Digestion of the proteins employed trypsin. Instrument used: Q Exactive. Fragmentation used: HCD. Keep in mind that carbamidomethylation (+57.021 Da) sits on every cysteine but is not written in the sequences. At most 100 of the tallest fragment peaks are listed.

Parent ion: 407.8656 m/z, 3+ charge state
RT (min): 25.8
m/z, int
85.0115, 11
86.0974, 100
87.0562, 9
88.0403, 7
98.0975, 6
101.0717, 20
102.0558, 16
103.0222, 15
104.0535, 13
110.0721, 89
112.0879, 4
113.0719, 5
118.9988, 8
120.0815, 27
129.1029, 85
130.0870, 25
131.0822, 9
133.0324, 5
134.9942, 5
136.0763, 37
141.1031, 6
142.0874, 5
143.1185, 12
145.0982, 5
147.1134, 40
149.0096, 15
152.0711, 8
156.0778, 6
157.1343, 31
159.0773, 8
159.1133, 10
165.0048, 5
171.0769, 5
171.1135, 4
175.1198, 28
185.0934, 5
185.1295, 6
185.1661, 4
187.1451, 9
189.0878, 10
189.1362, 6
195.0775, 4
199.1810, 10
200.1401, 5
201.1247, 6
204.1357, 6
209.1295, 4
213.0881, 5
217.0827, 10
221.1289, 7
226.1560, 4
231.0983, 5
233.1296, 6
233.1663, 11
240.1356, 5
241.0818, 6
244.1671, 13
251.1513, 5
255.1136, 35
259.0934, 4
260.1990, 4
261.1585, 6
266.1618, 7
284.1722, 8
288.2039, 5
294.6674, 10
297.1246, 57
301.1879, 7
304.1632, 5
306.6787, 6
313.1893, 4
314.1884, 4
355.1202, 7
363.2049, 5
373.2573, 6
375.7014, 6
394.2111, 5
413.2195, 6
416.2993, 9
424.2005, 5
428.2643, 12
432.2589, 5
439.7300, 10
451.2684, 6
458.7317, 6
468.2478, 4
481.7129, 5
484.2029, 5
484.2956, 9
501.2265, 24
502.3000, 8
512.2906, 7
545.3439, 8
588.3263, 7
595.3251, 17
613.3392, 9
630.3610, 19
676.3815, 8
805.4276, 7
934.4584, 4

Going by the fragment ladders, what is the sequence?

Neutral mass 1220.575 Da (precursor m/z 407.8656, 3+).

y-ion ladder, read starting at the C-terminus, from H2O plus a proton (19.018):
y1 175.1198: +156.1020 = R
y2 288.2039: +113.0841 = L/I
y3 416.2993: +128.0954 = K
y4 545.3439: +129.0446 = E
y5 676.3815: +131.0376 = M
y6 805.4276: +129.0461 = E
What is left from the last y ion to MH+: 416.15 = an unread stretch

Sequence with mass gaps: [gap 416.15]EMEKLR. L = Leu or Ile.

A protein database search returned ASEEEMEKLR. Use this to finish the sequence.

416.15 = ASEE (calculated 416.154)
Its calculated mass is 1220.571 Da, and the precursor gives 1220.575.

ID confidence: high, 99%
Annotated peaks: y1 at 175.12; y2 at 288.20; y3 at 416.30; y4 at 545.34; y5 at 676.38; y6 at 805.43; b2 at 159.08; y3-NH3 2+ at 200.14; y6-H2O 2+ at 394.21; y7-H2O 2+ at 458.73; a2 at 131.08; imm(L/I) at 86.10; imm(E) at 102.06; imm(M) at 104.05; imm(R-NH3) at 112.09